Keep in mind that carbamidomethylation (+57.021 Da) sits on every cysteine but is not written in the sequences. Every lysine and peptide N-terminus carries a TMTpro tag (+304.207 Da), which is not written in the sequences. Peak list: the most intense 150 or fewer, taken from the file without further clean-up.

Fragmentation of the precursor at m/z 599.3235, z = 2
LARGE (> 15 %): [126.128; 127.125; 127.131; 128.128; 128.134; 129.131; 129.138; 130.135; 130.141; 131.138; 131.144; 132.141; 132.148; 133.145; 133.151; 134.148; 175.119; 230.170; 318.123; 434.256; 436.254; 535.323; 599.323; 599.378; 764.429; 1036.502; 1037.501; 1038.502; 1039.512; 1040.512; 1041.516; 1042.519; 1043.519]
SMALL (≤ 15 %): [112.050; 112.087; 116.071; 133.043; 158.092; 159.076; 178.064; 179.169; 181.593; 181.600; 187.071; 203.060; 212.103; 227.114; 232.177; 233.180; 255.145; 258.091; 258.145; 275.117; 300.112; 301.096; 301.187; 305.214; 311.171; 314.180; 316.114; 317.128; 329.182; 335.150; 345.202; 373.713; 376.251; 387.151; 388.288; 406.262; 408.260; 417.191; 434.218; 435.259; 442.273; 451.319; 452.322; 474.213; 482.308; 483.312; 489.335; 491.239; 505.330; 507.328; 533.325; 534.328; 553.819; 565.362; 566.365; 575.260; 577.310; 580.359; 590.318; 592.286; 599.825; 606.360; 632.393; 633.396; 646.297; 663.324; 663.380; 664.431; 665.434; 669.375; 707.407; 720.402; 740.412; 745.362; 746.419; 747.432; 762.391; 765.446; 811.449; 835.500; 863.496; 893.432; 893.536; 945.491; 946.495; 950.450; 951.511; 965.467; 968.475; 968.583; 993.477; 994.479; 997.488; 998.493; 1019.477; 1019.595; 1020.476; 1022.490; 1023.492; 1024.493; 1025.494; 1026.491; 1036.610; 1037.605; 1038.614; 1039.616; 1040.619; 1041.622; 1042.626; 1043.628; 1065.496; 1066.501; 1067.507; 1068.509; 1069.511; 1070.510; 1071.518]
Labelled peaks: y1 (175.12), y2 (335.15), y3 (434.22), y4 (491.24), y5 (592.29), y6 (663.32), y7 (762.39), b1 (436.25), b2 (535.32), b3 (606.36), b4 (707.41), b5 (764.43), b6 (863.50), y1-NH3 (158.09), y2-NH3 (318.12), y3-NH3 (417.19), y4-NH3 (474.21), y5-NH3 (575.26), y6-NH3 (646.30), y7-NH3 (745.36), b5-H2O (746.42), a1 (408.26), a2 (507.33), a6 (835.50), prec-H2O++ (590.32), prec++ (599.32), TGV internal (258.15), GVC internal (317.13), VATG internal (329.18), imm(R-NH3) (112.09), imm(C(cam)) (133.04), intact tag (305.21), reporter ion (126.13), reporter ion (127.13), reporter ion (127.13), reporter ion (128.13), reporter ion (128.13), reporter ion (129.13), reporter ion (129.14), reporter ion (130.14), reporter ion (130.14), reporter ion (131.14), reporter ion (131.14), reporter ion (132.14), reporter ion (132.15), reporter ion (133.15), reporter ion (133.15), reporter ion (134.15), prec++ isotope (599.83)
Top candidate: MVATGVCR
Estimated confidence: very high, 99%
Formula: C43[13C]7H89N13[15N]2O14S2
Explained intensity: 66%
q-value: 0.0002
Taxon: Mus musculus
Residues the ladder does not order: none

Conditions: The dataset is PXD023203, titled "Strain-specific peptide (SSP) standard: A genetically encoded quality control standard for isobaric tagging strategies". The sample was sourced from Mus musculus. Proteolysis: trypsin. Instrument and fragmentation method: Orbitrap Eclipse, HCD.